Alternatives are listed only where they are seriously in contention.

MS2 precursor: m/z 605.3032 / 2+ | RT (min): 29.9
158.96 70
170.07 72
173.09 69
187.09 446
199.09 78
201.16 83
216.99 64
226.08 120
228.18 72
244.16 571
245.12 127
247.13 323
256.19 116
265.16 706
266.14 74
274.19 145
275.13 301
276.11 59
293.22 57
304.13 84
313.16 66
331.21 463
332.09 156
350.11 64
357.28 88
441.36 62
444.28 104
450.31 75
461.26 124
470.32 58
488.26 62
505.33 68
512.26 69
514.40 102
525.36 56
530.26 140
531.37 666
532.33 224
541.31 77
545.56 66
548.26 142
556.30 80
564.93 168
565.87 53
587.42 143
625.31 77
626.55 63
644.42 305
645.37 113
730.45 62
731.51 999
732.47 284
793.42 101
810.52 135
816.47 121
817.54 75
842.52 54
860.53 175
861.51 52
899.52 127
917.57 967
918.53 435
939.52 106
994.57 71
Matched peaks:
- y2, 244.16
- a2, 265.16
- b2-H2O, 275.13
- b2, 293.22
- y3-H2O, 313.16
- y3, 331.21
- b3, 350.11
- y7-H2O^2, 357.28
- y4, 444.28
- b4-H2O, 461.26
- y5-NH3, 514.40
- y5, 531.37
- y5 iso1, 532.33
- b5-H2O, 548.26
- y6, 644.42
- y6 iso1, 645.37
- y7, 731.51
- y7 iso1, 732.47
- y8-H2O, 842.52
- y8, 860.53
- y9-H2O, 899.52
- y9, 917.57
- y9 iso1, 918.53
Top candidate: EYGESLSISPK
Confidence in the match: 99%
Runners-up: n/a
Modified residues: none; Mass error: -0.5 ppm; Bond coverage: 8 of 10; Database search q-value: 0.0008; Precursor neutral mass: 1208.592 Da; Order not fixed by the main ion series: E1-Y2, P10-K11

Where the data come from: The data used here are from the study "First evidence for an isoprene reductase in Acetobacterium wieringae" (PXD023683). Sample details: organism: enrichment culture (Acetobacterium wieringae and Comamonas sp.); material: cells; medium: H2/bicarbonate minimal medium; treatment: isoprene; time: 10 days. Protein cleavage by trypsin. Setup: Orbitrap Fusion Lumos, HCD. Low-resolution MS/MS; allow 0.5 m/z on fragment masses.